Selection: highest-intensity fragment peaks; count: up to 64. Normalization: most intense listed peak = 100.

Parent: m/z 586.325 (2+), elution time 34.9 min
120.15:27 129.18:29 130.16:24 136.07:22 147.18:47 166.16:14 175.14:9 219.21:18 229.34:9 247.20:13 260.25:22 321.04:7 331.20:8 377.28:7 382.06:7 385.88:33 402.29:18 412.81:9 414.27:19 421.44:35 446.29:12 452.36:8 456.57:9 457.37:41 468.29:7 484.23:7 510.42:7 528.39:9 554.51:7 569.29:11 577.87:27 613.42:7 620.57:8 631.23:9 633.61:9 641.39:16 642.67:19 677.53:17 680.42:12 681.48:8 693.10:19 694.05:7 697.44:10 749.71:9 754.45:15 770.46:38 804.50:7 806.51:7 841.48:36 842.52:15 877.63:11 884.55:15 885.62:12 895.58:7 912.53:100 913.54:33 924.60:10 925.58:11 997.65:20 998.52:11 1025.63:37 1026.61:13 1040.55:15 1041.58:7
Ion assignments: 129.18 a1 or y1-H2O; 147.18 y1; 260.25 y2; 331.20 y3; 385.88 b7++; 402.29 y4; 414.27 b4; 421.44 b8++; 510.42 b5-H2O; 528.39 b5; 613.42 a6; 641.39 b6; 770.46 b7; 841.48 b8; 842.52 b8 isotope; 884.55 a9; 895.58 b9-NH3; 912.53 b9; 913.54 b9 isotope; 997.65 a10 or y10-H2O; 1025.63 b10; 1026.61 b10 isotope
Leading candidate: RAADNLEAAIK (0.99)
PTMs: none
Monoisotopic mass: 1170.6357 Da
Matched intensity: 52%
Bond coverage: 7 of 10
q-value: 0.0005

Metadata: The enzyme used for digestion was trypsin. Instrument: Orbitrap Fusion; fragmentation: HCD. Fragments were measured at unit resolution, so match them within 0.5 m/z.